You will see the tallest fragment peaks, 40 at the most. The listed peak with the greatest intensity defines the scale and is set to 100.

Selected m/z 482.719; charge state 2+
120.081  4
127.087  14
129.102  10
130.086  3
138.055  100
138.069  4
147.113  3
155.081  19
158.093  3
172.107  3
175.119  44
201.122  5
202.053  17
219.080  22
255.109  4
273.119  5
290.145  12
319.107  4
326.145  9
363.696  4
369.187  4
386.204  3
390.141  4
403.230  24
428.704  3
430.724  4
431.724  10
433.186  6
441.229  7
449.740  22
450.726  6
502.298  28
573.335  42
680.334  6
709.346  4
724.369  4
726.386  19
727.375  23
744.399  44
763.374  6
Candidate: HM(ox)YNLDR
Confidence: 0.98
Mods: oxidation on M2
Measured neutral mass: 963.423 Da
Order not shown by the fragments: H1-M2, Y3-N4
Fragment matches:
- y1+, 175.119
- y3+, 403.230
- y2+, 290.145
- y6-CH4SO+, 763.374
- y5+, 680.334
- y2-NH3+, 273.119
- y1-NH3+, 158.093
- y3-NH3+, 386.204

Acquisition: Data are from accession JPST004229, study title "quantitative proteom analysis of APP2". The analysed material came from Arabidopsis thaliana. The study examines how Rubisco large subunit (RbcL) in Arabidopsis is processed at its N-terminus by chloroplast aminopeptidases (MetAP1C, AMPP2) and the acetyltransferase GNAT7. It asks how disrupting this pathway affects Rubisco assembly, stimulation and stability. This dataset is a quantitative proteome analysis related to AMPP2. Digestion enzyme: trypsin. For these measurements the instrument was Orbitrap Exploris 480 and fragmentation was done by HCD.